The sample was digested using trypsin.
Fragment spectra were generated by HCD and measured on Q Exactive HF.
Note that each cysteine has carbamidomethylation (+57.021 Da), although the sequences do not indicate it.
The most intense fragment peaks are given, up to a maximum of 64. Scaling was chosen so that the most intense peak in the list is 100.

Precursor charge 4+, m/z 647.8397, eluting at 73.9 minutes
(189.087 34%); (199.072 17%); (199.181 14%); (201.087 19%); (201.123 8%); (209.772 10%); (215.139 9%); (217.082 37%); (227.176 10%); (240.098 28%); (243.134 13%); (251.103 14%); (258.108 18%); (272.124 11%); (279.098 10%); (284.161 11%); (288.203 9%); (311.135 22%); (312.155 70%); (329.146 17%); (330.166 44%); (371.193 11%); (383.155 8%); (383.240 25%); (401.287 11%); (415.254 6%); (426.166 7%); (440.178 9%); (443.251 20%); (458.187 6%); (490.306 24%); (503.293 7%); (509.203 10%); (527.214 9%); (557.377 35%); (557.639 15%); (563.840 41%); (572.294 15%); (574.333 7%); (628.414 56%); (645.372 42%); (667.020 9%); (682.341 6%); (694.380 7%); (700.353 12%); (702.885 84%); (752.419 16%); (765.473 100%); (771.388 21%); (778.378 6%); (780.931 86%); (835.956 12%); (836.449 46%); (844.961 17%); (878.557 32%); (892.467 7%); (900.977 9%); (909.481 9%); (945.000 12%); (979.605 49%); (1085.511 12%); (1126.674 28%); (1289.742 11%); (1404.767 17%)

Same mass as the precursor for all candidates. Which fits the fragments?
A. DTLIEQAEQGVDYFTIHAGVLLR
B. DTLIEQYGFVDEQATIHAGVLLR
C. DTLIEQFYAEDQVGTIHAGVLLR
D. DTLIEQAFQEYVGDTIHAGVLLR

A; DTLIEQAEQGVDYFTIHAGVLLR. Tally of matched b and y ions: 27 for A, 15 for B, 15 for C and 19 for D.

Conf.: 99%
Marked peaks:
- a2, 189.09
- b2-18, 199.07
- internal LI-28, 199.18
- internal AE, 201.09
- internal TL, 215.14
- b2, 217.08
- internal LI, 227.18
- internal EQ-18, 240.10
- internal IE, 243.13
- internal DY-28, 251.10
- internal EQ, 258.11
- internal GVD, 272.12
- internal DY, 279.10
- y2, 288.20
- internal EQA-18, 311.14
- b3-18, 312.16
- internal EQA, 329.15
- b3, 330.17
- internal IEQ, 371.19
- y7(2+), 383.24
- y3, 401.29
- a4, 415.25
- internal DYF, 426.17
- b4, 443.25
- internal EQAE, 458.19
- y9(2+), 490.31
- internal DYFT, 527.21
- y5, 557.38
- y10(2+), 563.84
- b5, 572.29
- y6, 628.41
- y11(2+), 645.37
- b6-18, 682.34
- b6, 700.35
- y12(2+), 702.89
- y13(2+), 752.42
- y7, 765.47
- b7, 771.39
- y14(2+), 780.93
- y15-18(2+), 835.96
- y15-17(2+), 836.45
- y15(2+), 844.96
- y8, 878.56
- y16(2+), 909.48
- y17(2+), 945.00
- y9, 979.61
- b10, 1085.51
- y10, 1126.67
- y11, 1289.74
- y12, 1404.77